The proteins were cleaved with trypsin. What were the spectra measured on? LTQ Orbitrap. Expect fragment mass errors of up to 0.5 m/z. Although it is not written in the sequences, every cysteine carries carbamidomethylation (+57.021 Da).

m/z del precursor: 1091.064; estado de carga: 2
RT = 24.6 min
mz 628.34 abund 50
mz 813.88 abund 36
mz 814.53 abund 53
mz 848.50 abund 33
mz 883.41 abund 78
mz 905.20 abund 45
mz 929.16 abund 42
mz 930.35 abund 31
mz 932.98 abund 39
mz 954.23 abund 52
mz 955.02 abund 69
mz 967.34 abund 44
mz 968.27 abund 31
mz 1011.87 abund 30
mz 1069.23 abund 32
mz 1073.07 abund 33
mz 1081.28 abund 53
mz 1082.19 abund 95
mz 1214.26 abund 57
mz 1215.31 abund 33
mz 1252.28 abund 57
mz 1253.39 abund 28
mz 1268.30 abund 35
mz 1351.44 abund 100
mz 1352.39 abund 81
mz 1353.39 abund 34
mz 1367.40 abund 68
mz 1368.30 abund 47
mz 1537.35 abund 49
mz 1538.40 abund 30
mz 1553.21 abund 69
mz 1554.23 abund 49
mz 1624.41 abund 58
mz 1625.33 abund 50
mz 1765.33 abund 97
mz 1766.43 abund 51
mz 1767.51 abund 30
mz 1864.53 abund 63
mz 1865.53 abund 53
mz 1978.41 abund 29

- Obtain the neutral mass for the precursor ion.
  That works out to 2180.113 Da: (m/z − 1.00728) × 2.

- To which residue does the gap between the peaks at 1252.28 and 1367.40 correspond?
  The gap equals 115.12 and corresponds to aspartate (D), which has a residue mass of 115.03.

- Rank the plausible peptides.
  1. TGDVLASWHEGVDADLVVLGK | 99%

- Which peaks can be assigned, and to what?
  1351.44  y13
1082.19  p-H2O²⁺
1352.39  y13+i
1553.21  b15
1367.40  b13
1864.53  b18
1624.41  y15
1214.26  y12
1252.28  b12
1865.53  b18+i
954.23  y18²⁺
628.34  y6
1625.33  y15+i
1537.35  y14
1554.23  b15+i
1368.30  b13+i
967.34  b9
929.16  y9
1215.31  y12+i
848.50  y16²⁺
930.35  y9+i
968.27  b9+i
1538.40  y14+i
1011.87  y19²⁺
1253.39  b12+i

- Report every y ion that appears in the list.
  y6, y9, y12, y13, y14, y15, y16, y18 and y19.